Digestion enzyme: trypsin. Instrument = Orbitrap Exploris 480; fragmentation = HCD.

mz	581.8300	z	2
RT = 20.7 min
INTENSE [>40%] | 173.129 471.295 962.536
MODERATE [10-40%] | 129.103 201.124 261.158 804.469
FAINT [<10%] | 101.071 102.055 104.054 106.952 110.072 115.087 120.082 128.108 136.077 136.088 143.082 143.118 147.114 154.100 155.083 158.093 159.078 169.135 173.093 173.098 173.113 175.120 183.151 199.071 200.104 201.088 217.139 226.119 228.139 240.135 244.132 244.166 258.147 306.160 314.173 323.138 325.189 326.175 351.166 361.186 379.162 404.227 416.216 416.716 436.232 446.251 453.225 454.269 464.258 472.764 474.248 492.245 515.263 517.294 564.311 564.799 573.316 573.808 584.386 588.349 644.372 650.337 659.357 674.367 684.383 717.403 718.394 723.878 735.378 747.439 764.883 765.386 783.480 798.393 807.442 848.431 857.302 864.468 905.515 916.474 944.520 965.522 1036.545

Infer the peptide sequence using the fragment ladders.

Precursor neutral mass is 1161.645 Da (m/z 581.8300, charge state 2+).

Reading from the C-terminal end, the y series starts at water plus a proton (19.018):
y1 147.114: +128.096 = K
y2 261.158: +114.044 = N
y4 471.295: +210.137 = maybe L/I + P; order not shown
y5 584.386: +113.091 = L/I
y6 747.439: +163.053 = Y
y7 804.469: +57.030 = G
y8 905.515: +101.046 = T
y9 962.536: +57.021 = G
Remainder from the last y ion to MH+: 200.12 = maybe L/I + S, or T + V; order not shown

b-ion series, N-terminus onward, starting at 1.007 (a proton):
b2 201.124: +200.117 = maybe L/I + S, or T + V; order not shown
b3 258.147: +57.023 = G
b5 416.216: +158.069 = maybe A + S, or G + T; order not shown

So far the sequence reads (200.117 Da)GTGYL(210.137 Da)NK, with masses in place of the unread parts. L = Leu or Ile.

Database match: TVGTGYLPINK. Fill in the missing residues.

- TV: calculated 200.116, observed 200.117
- PI: calculated 210.137, observed 210.137
Peptide mass: 1161.639 Da (calculated).

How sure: firm
Peak labels:
* 173.13 = a2
* 471.30 = y4
* 962.54 = y9
* 201.12 = b2
* 129.10 = y1-18
* 804.47 = y7
* 261.16 = y2
* 136.08 = immonium Y
* 584.39 = y5
* 472.76 = y9-18^2
* 454.27 = y4-17
* 258.15 = b3
* 905.52 = y8
* 325.19 = int PIN
* 747.44 = y6
* 944.52 = y9-18
* 147.11 = y1
* 573.32 = precursor-17^2
* 240.14 = b3-18
* 244.13 = y2-17
* 159.08 = int GT
* 379.16 = int GTGY
* 416.22 = b5